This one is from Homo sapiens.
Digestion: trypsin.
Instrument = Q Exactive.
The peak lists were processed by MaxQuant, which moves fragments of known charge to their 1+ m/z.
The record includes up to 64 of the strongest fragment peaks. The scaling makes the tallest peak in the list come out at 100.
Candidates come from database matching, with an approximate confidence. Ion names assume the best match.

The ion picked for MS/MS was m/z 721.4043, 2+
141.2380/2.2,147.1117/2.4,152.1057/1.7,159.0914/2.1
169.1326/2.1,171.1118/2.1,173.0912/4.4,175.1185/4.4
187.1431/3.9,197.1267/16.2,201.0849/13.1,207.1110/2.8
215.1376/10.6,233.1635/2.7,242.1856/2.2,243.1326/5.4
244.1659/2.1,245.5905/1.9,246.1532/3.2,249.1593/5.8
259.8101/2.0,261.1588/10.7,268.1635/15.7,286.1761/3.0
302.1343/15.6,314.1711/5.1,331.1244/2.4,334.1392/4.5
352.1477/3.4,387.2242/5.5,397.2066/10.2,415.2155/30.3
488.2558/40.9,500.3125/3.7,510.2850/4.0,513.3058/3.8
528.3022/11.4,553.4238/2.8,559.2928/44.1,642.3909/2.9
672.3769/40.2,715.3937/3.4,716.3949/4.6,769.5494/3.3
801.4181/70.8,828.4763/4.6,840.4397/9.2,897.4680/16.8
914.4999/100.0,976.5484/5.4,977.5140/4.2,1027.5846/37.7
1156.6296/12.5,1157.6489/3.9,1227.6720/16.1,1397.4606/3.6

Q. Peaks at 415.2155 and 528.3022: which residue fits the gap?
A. A difference of 113.0867 is observed; it matches leucine or isoleucine (L/I), residue mass 113.0841.

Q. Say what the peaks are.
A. 175.12 -> y1; 246.15 -> y2; 488.26 -> y5; 559.29 -> y6; 672.38 -> y7; 801.42 -> y8; 914.50 -> y9; 1027.58 -> y10; 1156.63 -> y11; 1227.67 -> y12; 215.14 -> b2; 286.18 -> b3; 415.22 -> b4; 528.30 -> b5; 897.47 -> y9-NH3; 197.13 -> b2-H2O; 268.16 -> b3-H2O; 397.21 -> b4-H2O; 510.29 -> b5-H2O; 187.14 -> a2; 387.22 -> a4; 173.09 -> TA internal; 201.08 -> AE internal; 243.13 -> EI internal; 302.13 -> TAE internal; 314.17 -> AEI internal

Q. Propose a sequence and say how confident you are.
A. LTAEILELAGNAAR (99%)

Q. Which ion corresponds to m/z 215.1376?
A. The peak at m/z 215.1376 belongs to b2, i.e. the first 2 residues (LT), charge 1+.

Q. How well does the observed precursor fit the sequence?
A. A theoretical m/z of 721.4041 puts the error at +0.3 ppm.

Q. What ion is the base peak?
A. The peak at m/z 914.4999 is the ion y9, which here means the last 9 residues (LELAGNAAR), charge 1+.